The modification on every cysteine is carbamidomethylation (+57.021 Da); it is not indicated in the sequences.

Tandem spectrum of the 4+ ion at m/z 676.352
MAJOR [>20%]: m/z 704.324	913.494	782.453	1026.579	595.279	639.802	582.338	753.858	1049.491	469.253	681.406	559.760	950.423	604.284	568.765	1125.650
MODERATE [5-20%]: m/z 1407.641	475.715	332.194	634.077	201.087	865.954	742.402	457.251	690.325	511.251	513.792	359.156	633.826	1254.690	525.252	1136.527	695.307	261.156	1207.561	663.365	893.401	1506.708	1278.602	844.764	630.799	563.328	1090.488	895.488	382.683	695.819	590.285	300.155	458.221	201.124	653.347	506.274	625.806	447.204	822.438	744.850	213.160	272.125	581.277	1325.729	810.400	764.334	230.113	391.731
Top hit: GIPTGIHEEEGVSAAEVIMTVLHAGGK (confidence 99%)
Monoisotopic mass: 2701.3745 Da; Bond coverage: 13 of 26; Protein match: DNA gyrase subunit B (gyrB, A0A6L9JNQ7); Taxon: Photorhabdus laumondii
Peak labels: 913.49 -> y9, 782.45 -> y8, 1026.58 -> y10, 582.34 -> y6, 469.25 -> y5, 681.41 -> y7, 1125.65 -> y11, 332.19 -> y4, 634.08 -> y25^4+ M+1, 201.09 -> int AE, 742.40 -> y15^2+, 457.25 -> y9^2+, 513.79 -> y10^2+, 359.16 -> int SAAE, 633.83 -> y25^4+, 1254.69 -> y12, 261.16 -> y3, 663.37 -> y13^2+, 844.76 -> y25^3+, 563.33 -> y11^2+, 895.49 -> y9-H2O, 300.16 -> int AEV, 201.12 -> int TV, 506.27 -> int PTGIH, 213.16 -> int VI, 272.13 -> int AAE, 1325.73 -> y13, 230.11 -> int SAA, 391.73 -> y8^2+

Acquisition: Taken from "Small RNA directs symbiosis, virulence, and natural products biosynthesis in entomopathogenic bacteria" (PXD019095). The biological material was derived from Photorhabdus laumondii. Digestion of the proteins employed trypsin. Instrument used: Q Exactive.